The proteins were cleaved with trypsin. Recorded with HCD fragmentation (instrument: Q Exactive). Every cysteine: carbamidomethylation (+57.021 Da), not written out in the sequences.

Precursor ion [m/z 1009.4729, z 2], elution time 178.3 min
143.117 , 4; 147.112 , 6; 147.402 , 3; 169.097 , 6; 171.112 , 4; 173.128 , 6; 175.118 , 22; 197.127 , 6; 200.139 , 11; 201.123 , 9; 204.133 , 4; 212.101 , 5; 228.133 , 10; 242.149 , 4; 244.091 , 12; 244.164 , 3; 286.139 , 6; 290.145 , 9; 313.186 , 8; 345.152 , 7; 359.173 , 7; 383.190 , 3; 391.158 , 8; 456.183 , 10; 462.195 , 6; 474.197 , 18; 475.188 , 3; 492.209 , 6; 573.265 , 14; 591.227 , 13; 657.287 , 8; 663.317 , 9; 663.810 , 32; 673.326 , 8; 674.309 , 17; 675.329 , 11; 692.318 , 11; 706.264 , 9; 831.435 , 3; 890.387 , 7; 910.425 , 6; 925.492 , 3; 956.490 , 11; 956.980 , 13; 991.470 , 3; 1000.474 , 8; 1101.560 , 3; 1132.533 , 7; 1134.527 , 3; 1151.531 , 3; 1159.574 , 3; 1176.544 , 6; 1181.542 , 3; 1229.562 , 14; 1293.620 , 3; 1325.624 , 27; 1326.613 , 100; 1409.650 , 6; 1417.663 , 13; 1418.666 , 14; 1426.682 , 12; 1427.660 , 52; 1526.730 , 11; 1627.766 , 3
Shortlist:
- ENFTVTPPEIALN[+0.9840]EGDDR 0.99
Explained intensity: 58% | Backbone bonds with an ion: 12 of 17
Peak labels:
175.118: y1
290.145: y2
462.195: y4
591.227: y5
706.264: y6
890.387: y8
1229.562: y11
1326.613: y12
663.810: y12 2+
1427.660: y13
1526.730: y14
1627.766: y15
244.091: b2
391.158: b3
492.209: b4
692.318: b6
1409.650: y13-H2O
474.197: b4-H2O
475.188: b4-NH3
573.265: b5-H2O
674.309: b6-H2O
1000.474: prec-H2O 2+
173.128: int(TV-CO)
201.123: int(TV)